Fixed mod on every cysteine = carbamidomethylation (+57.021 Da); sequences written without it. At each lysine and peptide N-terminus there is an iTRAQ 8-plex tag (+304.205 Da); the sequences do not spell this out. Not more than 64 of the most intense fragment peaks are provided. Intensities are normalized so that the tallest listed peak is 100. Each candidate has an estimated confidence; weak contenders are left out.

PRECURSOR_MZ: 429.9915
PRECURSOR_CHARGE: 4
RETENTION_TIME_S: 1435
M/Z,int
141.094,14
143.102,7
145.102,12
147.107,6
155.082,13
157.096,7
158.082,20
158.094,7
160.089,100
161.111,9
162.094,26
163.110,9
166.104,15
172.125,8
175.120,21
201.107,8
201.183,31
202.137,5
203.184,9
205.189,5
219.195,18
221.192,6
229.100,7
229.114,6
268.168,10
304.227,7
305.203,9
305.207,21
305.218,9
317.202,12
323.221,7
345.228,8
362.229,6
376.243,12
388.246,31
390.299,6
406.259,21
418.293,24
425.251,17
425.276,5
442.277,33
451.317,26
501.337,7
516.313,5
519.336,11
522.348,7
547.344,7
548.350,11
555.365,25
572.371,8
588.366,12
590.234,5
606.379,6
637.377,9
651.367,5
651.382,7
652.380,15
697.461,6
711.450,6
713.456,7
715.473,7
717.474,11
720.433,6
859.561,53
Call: TISPMVM(+15.99)DAK
How sure: 50%
Not ruled out: TISPM(+15.99)VMDAK, 40%
Too few site-determining ions to place the modification firmly.
Protein match: Vinculin (Vcl, Q64727); Taxon: Mus musculus; Precursor neutral mass: 1715.937 Da
Ion assignments for the leading candidate: 451.317 -> y1+, 522.348 -> y2+, 637.377 -> y3+, 406.259 -> b1+, 519.336 -> b2+, 606.379 -> b3+, 501.337 -> b2-H2O+, 588.366 -> b3-H2O+

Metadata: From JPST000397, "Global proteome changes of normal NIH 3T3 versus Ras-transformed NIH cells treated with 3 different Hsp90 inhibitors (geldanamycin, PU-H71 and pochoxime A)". Organism of origin: Mus musculus. Conditions of this sample: material: cultured fibroblast cells; time: 24 h treatment; medium: DMEM with 10% fetal bovine serum; mixed in run: normal NIH-3T3 and Ras-transformed NIH-3T3 cells treated with vehicle (DMSO), geldanamycin, PU-H71 or pochoxime A. Digestion protease: trypsin. Data were collected on TripleTOF 5600.